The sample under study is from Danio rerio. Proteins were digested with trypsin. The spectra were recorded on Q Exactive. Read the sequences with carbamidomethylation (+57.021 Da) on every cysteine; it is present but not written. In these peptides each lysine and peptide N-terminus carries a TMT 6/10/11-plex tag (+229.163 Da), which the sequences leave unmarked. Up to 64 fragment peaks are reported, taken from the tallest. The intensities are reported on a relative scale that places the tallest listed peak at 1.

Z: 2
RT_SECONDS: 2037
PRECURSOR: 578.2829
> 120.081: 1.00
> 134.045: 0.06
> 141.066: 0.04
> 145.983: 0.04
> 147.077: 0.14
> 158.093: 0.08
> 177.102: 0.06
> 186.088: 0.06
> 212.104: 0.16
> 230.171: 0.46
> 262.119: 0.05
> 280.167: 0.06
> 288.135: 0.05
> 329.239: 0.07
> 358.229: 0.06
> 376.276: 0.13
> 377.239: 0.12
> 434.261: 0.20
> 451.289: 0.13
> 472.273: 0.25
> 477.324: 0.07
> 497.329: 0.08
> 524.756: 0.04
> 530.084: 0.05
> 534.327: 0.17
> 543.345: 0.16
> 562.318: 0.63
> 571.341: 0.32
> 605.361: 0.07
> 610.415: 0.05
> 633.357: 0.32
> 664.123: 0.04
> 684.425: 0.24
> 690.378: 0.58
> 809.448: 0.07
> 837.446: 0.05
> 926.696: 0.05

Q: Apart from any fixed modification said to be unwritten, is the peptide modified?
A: None to report.

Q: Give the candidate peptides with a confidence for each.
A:
1) FGQAGFNAD (near certain, 99%)

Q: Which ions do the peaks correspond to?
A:
120.081 immonium F
562.318 b3
690.378 b5
230.171 cleaved tag
633.357 b4
434.261 b2
534.327 a3
377.239 b1
158.093 internal GQ-CO
809.448 a6
605.361 a4
186.088 internal GQ
134.045 y1
837.446 b6
262.119 internal FN